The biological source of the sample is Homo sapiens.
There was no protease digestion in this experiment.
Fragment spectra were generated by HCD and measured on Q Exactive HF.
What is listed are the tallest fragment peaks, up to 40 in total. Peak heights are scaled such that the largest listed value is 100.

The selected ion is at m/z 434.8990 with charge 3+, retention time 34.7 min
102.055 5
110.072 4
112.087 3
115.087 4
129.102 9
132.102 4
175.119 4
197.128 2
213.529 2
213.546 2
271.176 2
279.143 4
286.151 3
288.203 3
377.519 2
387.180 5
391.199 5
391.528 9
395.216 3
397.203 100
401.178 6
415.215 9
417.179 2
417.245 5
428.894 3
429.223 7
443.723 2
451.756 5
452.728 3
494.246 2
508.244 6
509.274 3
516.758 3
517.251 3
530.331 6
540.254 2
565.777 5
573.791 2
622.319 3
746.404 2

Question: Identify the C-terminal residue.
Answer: It is leucine or isoleucine (L/I).

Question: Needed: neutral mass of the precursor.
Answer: 1301.675 Da, found by subtracting 1.00728 from the m/z and multiplying the difference by 3.

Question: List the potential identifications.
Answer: {"REDRSEIERL": "99%"}

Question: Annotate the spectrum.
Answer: 429.223 (precursor-NH3(3+)); 508.244 (b(8)(2+)); 530.331 (y(4)); 401.178 (b(3)); 451.756 (y(7)(2+)); 387.180 (b(6)(2+)); 417.245 (y(3)); 102.055 (immonium E); 279.143 (b(4)(2+)); 132.102 (y(1)); 509.274 (y(8)(2+)); 428.894 (precursor-H2O(3+)); 286.151 (b(2)); 112.087 (immonium R-NH3); 288.203 (y(2)); 443.723 (b(7)(2+)); 573.791 (y(9)(2+)); 540.254 (b(4)-NH3); 746.404 (y(6)); 271.176 (y(2)-NH3)